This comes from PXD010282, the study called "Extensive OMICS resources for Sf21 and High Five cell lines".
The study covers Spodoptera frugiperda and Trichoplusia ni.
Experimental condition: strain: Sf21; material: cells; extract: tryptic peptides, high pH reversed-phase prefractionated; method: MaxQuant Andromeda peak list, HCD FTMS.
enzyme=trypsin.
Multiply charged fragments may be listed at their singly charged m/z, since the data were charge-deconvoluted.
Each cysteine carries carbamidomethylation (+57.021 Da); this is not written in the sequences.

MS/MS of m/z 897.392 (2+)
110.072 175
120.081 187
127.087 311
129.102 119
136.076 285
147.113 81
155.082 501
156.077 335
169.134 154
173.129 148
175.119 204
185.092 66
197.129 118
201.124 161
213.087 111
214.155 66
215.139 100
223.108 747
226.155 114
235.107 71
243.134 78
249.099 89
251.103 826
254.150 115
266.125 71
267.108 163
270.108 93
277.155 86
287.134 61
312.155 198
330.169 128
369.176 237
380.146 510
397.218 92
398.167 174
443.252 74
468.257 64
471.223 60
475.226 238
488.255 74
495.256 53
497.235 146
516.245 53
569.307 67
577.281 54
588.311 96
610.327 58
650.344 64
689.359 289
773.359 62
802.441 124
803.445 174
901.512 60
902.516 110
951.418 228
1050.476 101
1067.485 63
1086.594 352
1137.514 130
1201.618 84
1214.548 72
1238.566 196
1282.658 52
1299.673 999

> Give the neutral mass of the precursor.
Mass (neutral) 1792.769 Da, computed as (m/z − 1.00728) × 2.

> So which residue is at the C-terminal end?
H = histidine.

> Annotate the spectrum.
m/z 110.072: Imm-H
m/z 120.081: Imm-F
m/z 127.087: a2
m/z 155.082: b2
m/z 156.077: y1
m/z 226.155: a3
m/z 254.150: b3
m/z 266.125: y2-H2O
m/z 267.108: y2-NH3
m/z 312.155: int. PVD
m/z 369.176: b4
m/z 397.218: y3
m/z 468.257: y4
m/z 516.245: b5
m/z 569.307: y5
m/z 773.359: y7
m/z 1214.548: y11-CH4SO

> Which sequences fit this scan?
GPVDFFDENGM(+15.99)TALQH
Assignment confidence: 0.99